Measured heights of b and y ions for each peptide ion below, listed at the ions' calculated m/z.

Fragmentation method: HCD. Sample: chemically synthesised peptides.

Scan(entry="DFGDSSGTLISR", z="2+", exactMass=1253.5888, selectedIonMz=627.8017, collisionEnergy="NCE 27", masses=np.array([175.119, 262.151, 263.103, 320.124, 375.235, 410.730, 435.151, 468.243, 488.319, 496.754, 522.183, 570.288, 589.367, 609.215, 646.388, 666.237, 733.420, 767.284, 820.452, 880.368, 935.479, 992.501]), heights=np.array([70, 240, 430, 180, 140, 20, 140, 10, 130, 60, 80, 50, 120, 40, 669, 20, 559, 20, 569, 20, 280, 999]), label=["y1", "y2", "b2", "b3", "y3", "y8++", "b4", "y9++", "y4", "y10++", "b5", "y11++", "y5", "b6", "y6", "b7", "y7", "b8", "y8", "b9", "y9", "y10"])

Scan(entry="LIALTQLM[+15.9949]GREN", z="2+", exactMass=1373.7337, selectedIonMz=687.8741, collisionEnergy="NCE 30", masses=np.array([227.175, 298.213, 411.297, 418.204, 432.206, 475.226, 482.729, 512.344, 574.790, 622.261, 735.345, 863.404, 964.452, 1077.536, 1148.573]), heights=np.array([869, 999, 90, 30, 50, 200, 110, 80, 30, 220, 310, 220, 460, 180, 350]), label=["b2", "b3", "b4", "y3", "y7++", "y4", "y8++", "b5", "y10++", "y5", "y6", "y7", "y8", "y9", "y10"])

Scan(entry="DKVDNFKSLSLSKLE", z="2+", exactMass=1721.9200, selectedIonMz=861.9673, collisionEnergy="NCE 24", masses=np.array([148.060, 244.129, 261.145, 343.198, 389.239, 458.225, 476.271, 572.267, 589.356, 624.335, 667.851, 676.388, 690.872, 719.336, 731.899, 740.406, 788.441, 789.472, 804.454, 847.431, 876.504, 934.463, 1004.599, 1047.547, 1134.579, 1151.667, 1247.663, 1265.710, 1334.695, 1380.737]), heights=np.array([20, 80, 60, 100, 120, 120, 130, 40, 40, 10, 40, 70, 20, 50, 709, 110, 999, 20, 200, 100, 90, 10, 60, 60, 30, 30, 70, 60, 40, 40]), label=["y1", "b2", "y2", "b3", "y3", "b4", "y4", "b5", "y5", "b11++", "b12++", "y6", "y12++", "b6", "b13++", "y13++", "b14++", "y7", "y14++", "b7", "y8", "b8", "y9", "b9", "b10", "y10", "b11", "y11", "b12", "y12"])

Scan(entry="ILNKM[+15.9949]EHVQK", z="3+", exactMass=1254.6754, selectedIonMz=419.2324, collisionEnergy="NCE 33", masses=np.array([147.113, 275.171, 374.240, 458.239, 511.299, 515.261, 571.803, 640.341, 787.377]), heights=np.array([999, 170, 90, 150, 100, 350, 140, 130, 190]), label=["y1", "y2", "y3", "y7++", "y4", "y8++", "y9++", "y5", "y6"])

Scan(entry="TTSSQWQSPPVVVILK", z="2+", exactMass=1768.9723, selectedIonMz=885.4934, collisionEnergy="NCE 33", masses=np.array([147.113, 203.103, 260.197, 290.135, 373.281, 377.167, 432.799, 472.349, 505.225, 571.418, 691.305, 767.539, 819.363, 864.592, 906.395, 951.624, 1079.682, 1100.501, 1199.569, 1265.762, 1298.638, 1393.820, 1480.852, 1567.884]), heights=np.array([130, 170, 190, 30, 200, 40, 20, 210, 120, 140, 120, 90, 60, 999, 50, 699, 290, 10, 20, 350, 20, 20, 20, 20]), label=["y1", "b2", "y2", "b3", "y3", "b4", "y8++", "y4", "b5", "y5", "b6", "y7", "b7", "y8", "b8", "y9", "y10", "b10", "b11", "y11", "b12", "y12", "y13", "y14"])

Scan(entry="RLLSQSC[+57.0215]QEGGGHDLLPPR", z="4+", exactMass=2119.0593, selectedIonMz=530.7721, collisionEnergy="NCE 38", masses=np.array([175.119, 270.192, 272.172, 343.203, 369.224, 383.277, 424.243, 452.754, 470.309, 481.264, 482.309, 509.775, 574.296, 595.393, 598.367, 685.399, 710.420, 763.344, 845.430, 847.478, 876.428, 904.500, 1018.543]), heights=np.array([300, 90, 100, 20, 999, 270, 90, 20, 230, 20, 200, 90, 70, 240, 280, 160, 290, 20, 60, 60, 10, 10, 100]), label=["y1", "b2", "y2", "b6++", "y3", "b3", "y7++", "y8++", "b4", "y9++", "y4", "y10++", "y11++", "y5", "b5", "b6", "y6", "b14++", "b7", "y7", "b16++", "y8", "y10"])

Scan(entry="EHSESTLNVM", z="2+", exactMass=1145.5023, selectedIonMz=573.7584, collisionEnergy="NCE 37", masses=np.array([150.058, 267.109, 336.135, 354.141, 483.183, 570.215, 671.263, 784.347, 898.390]), heights=np.array([999, 801, 247, 382, 296, 197, 654, 493, 666]), label=["y1", "b2", "b6++", "b3", "b4", "b5", "b6", "b7", "b8"])

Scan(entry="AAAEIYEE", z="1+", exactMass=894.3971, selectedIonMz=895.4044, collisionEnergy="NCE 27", masses=np.array([143.081, 214.119, 277.103, 343.161, 440.166, 456.245, 553.250, 619.309, 748.351]), heights=np.array([60, 170, 80, 999, 170, 609, 100, 280, 140]), label=["b2", "b3", "y2", "b4", "y3", "b5", "y4", "b6", "b7"])